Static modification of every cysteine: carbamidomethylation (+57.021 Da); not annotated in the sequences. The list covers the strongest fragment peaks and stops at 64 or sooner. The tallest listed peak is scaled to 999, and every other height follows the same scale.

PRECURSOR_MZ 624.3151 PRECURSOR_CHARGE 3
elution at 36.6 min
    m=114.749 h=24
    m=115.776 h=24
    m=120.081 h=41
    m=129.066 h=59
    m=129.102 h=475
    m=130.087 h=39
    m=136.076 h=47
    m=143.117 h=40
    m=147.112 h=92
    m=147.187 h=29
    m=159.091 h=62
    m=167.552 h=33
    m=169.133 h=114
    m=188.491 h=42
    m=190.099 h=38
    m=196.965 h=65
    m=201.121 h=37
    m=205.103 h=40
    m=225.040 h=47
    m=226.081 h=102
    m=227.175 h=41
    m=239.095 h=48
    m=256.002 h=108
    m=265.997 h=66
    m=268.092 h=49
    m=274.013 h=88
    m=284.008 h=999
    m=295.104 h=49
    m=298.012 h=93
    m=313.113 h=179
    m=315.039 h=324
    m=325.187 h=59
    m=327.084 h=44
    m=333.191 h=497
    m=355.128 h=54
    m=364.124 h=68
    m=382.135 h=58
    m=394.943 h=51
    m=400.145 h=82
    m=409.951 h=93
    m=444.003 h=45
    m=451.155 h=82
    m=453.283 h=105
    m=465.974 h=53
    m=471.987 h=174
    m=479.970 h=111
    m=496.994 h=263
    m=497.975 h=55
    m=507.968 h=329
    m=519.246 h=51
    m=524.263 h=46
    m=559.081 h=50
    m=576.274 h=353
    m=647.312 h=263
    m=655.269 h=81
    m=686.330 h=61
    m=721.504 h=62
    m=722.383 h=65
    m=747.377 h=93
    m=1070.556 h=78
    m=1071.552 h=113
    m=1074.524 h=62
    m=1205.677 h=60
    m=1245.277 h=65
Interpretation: [Gln->pyro-Glu]-QNSSSSVKPVQVAGADWK
Estimated confidence: strong
Modifications: cyclisation to pyroglutamate on the N-terminus | Formula: C81H127N23O28 | Theoretical neutral mass: 1869.9221 Da | Error: +0.7 ppm | Share of listed intensity explained: 36% | Cleavages seen: 8 of 17 | From protein: Apoptosis-stimulating of p53 protein 1 (PPP1R13B, Q96KQ4) | Observed mass: 1869.923 Da | Residues the ladder does not order: Q1-N2, S5-K8, P9-V12, G14-D16
Matched peaks: y_2 at 333.191, y_1-18 at 129.102, y_5 at 576.274, y_6 at 647.312, b_3 at 313.113, KPVQ internal at 453.283, b_2 at 226.081, y_1 at 147.112, b_4 at 400.145, b_7-18 at 655.269, y_10 at 1070.556, imm(W) at 159.091, PVQ internal at 325.187, b_4-18 at 382.135, b_3-18 at 295.104, y_1-17 at 130.087

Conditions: Source organism: Homo sapiens. Digestion enzyme: trypsin. Fragmentation technique: HCD.